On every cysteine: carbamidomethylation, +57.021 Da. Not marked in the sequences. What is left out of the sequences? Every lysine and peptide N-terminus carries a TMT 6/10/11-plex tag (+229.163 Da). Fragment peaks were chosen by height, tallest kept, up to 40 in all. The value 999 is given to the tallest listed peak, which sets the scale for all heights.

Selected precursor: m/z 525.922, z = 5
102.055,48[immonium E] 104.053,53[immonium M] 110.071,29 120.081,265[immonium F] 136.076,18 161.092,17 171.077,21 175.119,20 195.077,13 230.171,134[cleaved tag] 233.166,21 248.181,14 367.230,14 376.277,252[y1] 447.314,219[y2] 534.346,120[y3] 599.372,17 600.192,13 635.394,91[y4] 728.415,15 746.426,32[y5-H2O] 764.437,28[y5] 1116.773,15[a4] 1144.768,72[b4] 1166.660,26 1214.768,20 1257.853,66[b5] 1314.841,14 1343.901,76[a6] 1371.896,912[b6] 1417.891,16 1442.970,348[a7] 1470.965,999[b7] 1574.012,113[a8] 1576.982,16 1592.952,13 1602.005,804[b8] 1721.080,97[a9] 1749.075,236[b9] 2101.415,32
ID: KAKELNVMFIETSAK
Estimated confidence: near certain
Not ruled out: none found
Mods: only the fixed ones; Elemental formula: C108[13C]16H209N23[15N]4O31S; Matched intensity: 93%; Source protein: Ras-related protein Rab-6A (RAB6A, P20340); Neutral mass: 2624.574 Da; Residues the ladder does not order: K1-E4

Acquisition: Sample: Homo sapiens. The peptides result from digestion with trypsin. The instrument used was Q Exactive HF-X. Multiply charged fragments may be listed at their singly charged m/z, since the data were charge-deconvoluted.